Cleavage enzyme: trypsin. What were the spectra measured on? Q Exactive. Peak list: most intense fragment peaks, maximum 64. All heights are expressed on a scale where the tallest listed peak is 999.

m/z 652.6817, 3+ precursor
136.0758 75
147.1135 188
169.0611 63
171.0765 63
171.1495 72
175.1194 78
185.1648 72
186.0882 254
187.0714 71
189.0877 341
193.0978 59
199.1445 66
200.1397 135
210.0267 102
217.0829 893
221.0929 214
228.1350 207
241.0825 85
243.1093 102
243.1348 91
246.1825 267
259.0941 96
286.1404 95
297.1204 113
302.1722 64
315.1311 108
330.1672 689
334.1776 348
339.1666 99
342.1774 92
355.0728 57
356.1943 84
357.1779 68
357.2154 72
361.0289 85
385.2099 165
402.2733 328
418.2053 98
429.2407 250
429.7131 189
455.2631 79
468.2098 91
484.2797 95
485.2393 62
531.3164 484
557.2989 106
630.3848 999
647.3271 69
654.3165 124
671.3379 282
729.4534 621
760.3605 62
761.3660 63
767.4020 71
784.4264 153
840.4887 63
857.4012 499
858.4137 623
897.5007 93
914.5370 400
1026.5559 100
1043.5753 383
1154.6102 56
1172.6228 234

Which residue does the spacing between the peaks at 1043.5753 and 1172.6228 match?
The residue matching the gap of 129.0475 is glutamate (E), residue mass 129.0426.

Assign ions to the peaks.
147.11 [y1] | 246.18 [y2] | 402.27 [y4] | 531.32 [y5] | 630.38 [y6] | 729.45 [y7] | 914.54 [y9] | 1043.58 [y10] | 1172.62 [y11] | 217.08 [b2] | 330.17 [b3] | 429.24 [b4] | 557.30 [b5] | 671.34 [b6] | 784.43 [b7] | 840.49 [y8-NH3] | 897.50 [y9-NH3] | 1026.56 [y10-NH3] | 1154.61 [y11-H2O] | 654.32 [b6-NH3] | 767.40 [b7-NH3] | 189.09 [a2] | 302.17 [a3] | 169.06 [int. EG-H2O] | 171.15 [int. VV-CO] | 186.09 [int. GQ] | 187.07 [int. EG] | 199.14 [int. VV] | 200.14 [int. VQ-CO] | 228.14 [int. VQ] | 241.08 [int. EE-H2O] | 243.11 [int. QN] | 243.13 [int. EI] | 259.09 [int. EE] | 286.14 [int. VEG] | 297.12 [int. EGQ-H2O] | 315.13 [int. EGQ] | 339.17 [int. NLE-H2O] | 342.18 [int. VQN] | 356.19 [int. QNL] | 357.18 [int. NLE] | 385.21 [int. VVEG] | 455.26 [int. IVQN] | 485.24 [int. QNLE]

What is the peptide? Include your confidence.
{"SEIVQNLEEGQVVEGVVK": 0.99}

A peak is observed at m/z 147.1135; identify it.
m/z 147.1135 is labelled y1, which refers to the last residue (K), charge 1+.

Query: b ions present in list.
b2, b3, b4, b5, b6 and b7.

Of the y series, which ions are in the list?
y1, y2, y4, y5, y6, y7, y9, y10 and y11.

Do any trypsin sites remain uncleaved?
No site was missed.